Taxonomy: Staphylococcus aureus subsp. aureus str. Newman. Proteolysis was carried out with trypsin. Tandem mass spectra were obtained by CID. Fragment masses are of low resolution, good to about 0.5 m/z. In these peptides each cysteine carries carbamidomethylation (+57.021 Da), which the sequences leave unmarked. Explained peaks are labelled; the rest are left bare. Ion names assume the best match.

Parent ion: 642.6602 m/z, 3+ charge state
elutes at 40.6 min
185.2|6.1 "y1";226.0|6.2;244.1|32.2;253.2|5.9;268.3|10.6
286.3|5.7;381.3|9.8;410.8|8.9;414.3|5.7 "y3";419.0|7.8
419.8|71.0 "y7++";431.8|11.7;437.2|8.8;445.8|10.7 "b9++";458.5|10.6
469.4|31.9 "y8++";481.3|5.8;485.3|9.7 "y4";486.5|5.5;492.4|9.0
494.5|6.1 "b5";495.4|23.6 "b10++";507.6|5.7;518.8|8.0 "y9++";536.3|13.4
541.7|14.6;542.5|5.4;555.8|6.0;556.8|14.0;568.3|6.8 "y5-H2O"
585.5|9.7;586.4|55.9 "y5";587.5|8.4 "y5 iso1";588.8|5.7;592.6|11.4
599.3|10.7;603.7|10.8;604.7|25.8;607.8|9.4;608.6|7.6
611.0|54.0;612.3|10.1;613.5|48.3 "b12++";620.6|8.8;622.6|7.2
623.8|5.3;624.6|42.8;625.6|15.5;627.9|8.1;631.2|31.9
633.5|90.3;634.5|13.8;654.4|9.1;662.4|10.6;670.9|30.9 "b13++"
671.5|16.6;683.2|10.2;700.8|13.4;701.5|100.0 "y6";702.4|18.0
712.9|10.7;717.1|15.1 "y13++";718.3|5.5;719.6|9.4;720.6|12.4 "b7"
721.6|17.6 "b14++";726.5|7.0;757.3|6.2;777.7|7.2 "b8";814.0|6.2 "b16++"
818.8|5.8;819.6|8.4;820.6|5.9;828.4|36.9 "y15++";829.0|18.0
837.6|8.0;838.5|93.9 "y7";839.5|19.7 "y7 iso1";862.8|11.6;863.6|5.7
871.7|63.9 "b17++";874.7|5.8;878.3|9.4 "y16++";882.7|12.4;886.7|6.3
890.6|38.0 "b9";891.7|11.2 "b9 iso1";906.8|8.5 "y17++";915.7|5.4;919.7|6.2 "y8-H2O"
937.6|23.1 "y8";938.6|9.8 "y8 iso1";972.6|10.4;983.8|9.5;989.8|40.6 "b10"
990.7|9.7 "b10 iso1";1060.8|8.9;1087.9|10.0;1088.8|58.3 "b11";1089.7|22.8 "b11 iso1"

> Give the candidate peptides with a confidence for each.
NGVGR[Label:13C(6)15N(4)]PEGIVVHDTANDR[Label:13C(6)15N(4)], very strong